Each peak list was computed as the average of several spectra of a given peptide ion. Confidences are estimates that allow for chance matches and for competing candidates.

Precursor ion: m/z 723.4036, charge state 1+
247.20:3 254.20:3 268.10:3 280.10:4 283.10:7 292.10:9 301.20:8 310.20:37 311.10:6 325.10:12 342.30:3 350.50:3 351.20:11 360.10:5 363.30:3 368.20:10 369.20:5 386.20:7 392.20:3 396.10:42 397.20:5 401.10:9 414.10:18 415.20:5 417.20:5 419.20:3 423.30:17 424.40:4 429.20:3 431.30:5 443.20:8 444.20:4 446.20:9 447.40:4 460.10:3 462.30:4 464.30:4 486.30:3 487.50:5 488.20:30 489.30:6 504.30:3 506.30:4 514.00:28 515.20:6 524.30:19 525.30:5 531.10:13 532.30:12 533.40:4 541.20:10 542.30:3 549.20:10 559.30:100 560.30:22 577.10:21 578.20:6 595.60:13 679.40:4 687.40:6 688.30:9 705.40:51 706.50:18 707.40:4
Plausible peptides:
1) GAATLYK: firm, 99%
Mods: none
Molecular formula: C33H54N8O10
Calculated monoisotopic mass: 722.3963 Da
Matched intensity: 44%
Species: Escherichia coli
Residues the ladder does not order: G1-A3, Y6-K7
Identified fragments:
292.10,y2-H2O
310.20,y2
396.10,b5-H2O
397.20,b5-H2O M+1
423.30,y3
424.40,y3 M+1
524.30,y4
525.30,y4 M+1
559.30,b6-H2O
560.30,b6-H2O M+1
705.40,precursor-H2O

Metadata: The specimen is from Escherichia coli. MS/MS fragmentation: CID. Fragment tolerance: 0.5 m/z.